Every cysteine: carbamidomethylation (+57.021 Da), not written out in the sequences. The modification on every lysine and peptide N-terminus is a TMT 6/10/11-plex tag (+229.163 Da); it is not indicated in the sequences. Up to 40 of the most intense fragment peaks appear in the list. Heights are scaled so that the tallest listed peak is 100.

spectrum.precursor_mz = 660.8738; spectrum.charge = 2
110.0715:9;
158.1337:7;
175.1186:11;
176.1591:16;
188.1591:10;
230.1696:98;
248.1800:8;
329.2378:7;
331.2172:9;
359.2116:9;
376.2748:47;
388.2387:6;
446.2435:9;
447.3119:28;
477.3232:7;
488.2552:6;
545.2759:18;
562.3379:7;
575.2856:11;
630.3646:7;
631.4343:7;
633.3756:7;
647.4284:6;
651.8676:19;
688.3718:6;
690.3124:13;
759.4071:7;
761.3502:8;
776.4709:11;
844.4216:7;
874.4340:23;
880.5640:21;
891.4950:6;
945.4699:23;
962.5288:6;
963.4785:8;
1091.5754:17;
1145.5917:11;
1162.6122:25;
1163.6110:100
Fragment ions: tag ion (230.1696); a1 (331.2172); b1 (359.2116); y1 (376.2748); b2 (488.2552); y3 (562.3379); b3 (575.2856); y4 (633.3756); p-H2O++ (651.8676); b4 (688.3718); b5 (759.4071); b7 (945.4699); y7 (962.5288)
Possible identities:
1. EESIAADK - very likely, 90%
2. EESIADAK - long shot, 5%
The order of two neighbouring residues is in doubt.
PTMs: only the fixed ones
Chemical formula: C51[13C]8H99N11[15N]2O20
Calculated monoisotopic mass: 1319.7338 Da
Precursor mass error: -0.6 ppm
Matched intensity: 39%
Backbone bonds with an ion: 6 of 7
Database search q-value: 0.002
From protein: UBR-type domain-containing protein (NEMVEDRAFT_v1g164322, A7RYW6)
Organism: Nematostella vectensis

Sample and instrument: The material is from Nematostella vectensis. Conditions of this sample: material: decellularized mesoglea (extracellular matrix). Proteins were subjected to digestion with trypsin. The spectra were recorded on Q Exactive.